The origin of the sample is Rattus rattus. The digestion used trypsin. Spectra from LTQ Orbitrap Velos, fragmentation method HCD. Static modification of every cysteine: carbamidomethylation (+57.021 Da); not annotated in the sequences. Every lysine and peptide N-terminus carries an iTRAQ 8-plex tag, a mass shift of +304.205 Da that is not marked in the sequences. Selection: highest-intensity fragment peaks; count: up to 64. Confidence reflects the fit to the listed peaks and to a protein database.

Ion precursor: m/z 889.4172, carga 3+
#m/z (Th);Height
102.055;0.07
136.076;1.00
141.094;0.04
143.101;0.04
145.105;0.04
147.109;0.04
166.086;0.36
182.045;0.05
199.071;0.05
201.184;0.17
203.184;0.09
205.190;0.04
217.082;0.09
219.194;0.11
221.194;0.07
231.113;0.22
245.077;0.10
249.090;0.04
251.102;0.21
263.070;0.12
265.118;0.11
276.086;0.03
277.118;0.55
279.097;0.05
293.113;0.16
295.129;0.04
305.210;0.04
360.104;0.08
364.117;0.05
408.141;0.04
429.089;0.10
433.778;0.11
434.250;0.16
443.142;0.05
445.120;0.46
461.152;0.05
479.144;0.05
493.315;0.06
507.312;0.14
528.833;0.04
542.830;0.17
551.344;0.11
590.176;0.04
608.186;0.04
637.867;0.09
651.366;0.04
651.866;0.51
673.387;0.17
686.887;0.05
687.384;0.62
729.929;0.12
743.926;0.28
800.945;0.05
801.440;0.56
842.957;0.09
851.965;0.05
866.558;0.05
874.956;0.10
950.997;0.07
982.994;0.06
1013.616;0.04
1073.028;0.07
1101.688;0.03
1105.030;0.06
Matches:
1. EKFAW(diox)AIDM(ox)TDEDYEF	good, 90%
Calculated monoisotopic mass: 2665.2355 Da
Precursor mass error: -2.2 ppm
Cleavages seen: 13 of 15
From protein: DNA topoisomerase 1 (Top1, Q9WUL0)
Position in protein: 752-767
Measured neutral mass: 2665.230 Da
Labelled peaks: 102.055 Imm-E; 136.076 Imm-Y; 166.086 y1; 199.071 TD-H2O internal; 217.082 TD internal; 245.077 DE internal; 249.090 M(ox)T internal; 251.102 DY-CO internal; 263.070 DM(ox) internal; 265.118 YE-CO internal; 277.118 y2-H2O; 279.097 DY internal; 293.113 YE internal; 295.129 y2; 305.210 tag ion; 360.104 DED internal; 364.117 DM(ox)T internal; 408.141 EDY internal; 433.778 b2²⁺; 434.250 b1; 461.152 TDED internal; 479.144 DM(ox)TD internal; 507.312 b3²⁺; 542.830 b4²⁺; 651.866 b5²⁺; 687.384 b6²⁺; 743.926 b7²⁺; 801.440 b8²⁺; 866.558 b2; 874.956 b9²⁺; 982.994 b11²⁺; 1013.616 b3; 1105.030 b13²⁺